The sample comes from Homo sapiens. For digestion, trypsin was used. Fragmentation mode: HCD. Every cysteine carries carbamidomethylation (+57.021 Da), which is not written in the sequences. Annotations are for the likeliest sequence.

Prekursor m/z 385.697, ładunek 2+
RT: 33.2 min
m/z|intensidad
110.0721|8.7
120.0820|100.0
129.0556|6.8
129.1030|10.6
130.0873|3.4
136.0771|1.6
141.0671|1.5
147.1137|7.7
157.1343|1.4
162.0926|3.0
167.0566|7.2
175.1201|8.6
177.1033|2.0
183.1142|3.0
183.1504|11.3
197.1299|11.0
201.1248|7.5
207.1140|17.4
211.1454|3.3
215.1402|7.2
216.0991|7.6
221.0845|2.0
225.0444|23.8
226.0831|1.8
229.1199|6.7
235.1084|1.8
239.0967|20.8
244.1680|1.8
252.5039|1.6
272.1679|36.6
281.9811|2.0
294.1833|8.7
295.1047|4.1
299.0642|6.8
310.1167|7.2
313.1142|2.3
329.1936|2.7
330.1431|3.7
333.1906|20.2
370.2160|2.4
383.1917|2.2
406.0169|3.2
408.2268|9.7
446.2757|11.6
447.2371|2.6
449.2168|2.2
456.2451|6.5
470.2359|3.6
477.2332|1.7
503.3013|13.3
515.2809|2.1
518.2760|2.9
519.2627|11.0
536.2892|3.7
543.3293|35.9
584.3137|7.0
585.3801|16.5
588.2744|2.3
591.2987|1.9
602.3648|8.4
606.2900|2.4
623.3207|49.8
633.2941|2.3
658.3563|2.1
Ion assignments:
imm. F 120.0820
y1-H2O 129.1030
y1-NH3 130.0873
y1 147.1137
a2 207.1140
b2 235.1084
y2 294.1833
internal SQN 330.1431
y3 408.2268
y4-H2O 518.2760
y4-NH3 519.2627
y4 536.2892
y5-NH3 606.2900
y5 623.3207
Call: FSQNFK
Confidence: very high
Competing matches: n/a
Chemical formula: C36H51N9O10
Monoisotopic mass: 769.3759 Da
From protein: Disintegrin and metalloproteinase domain-containing protein 17 (ADAM17, P78536)
Position in protein: 90-95
Protein's organism: Homo sapiens
Order not shown by the fragments: none